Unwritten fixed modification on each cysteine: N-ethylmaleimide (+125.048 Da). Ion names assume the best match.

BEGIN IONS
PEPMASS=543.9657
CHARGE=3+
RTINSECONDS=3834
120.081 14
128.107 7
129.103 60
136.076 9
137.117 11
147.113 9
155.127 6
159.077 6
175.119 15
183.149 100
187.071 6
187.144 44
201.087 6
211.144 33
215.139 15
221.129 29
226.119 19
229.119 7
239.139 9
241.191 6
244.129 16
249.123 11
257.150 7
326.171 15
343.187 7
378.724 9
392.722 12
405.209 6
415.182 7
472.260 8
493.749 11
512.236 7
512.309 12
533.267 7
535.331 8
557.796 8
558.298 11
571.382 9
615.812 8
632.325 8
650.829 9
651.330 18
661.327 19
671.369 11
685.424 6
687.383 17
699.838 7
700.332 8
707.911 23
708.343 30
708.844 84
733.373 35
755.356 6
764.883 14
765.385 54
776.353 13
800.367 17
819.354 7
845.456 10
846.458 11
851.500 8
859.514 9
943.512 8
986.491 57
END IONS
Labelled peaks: 147.113 (y1); 632.325 (y6); 733.373 (y7); 846.458 (y8); 943.512 (y9); 472.260 (y9++); 249.123 (b2); 687.383 (b6); 392.722 (b7++); 129.103 (y1-H2O); 221.129 (a2); 120.081 (Imm-F)
Candidates:
1) TFNKPVPITADQ[Deamidated]AVK | 0.70
Neutral mass: 1628.875 Da

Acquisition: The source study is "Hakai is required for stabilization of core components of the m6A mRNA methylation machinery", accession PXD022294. Organism(s): Drosophila melanogaster. Conditions of this sample: strain: S2R+; material: cells; silac mix: Hakai knockdown (heavy) vs lacZ control knockdown (light), forward. The proteins were cleaved with trypsin. Measured on Q Exactive Plus (HCD).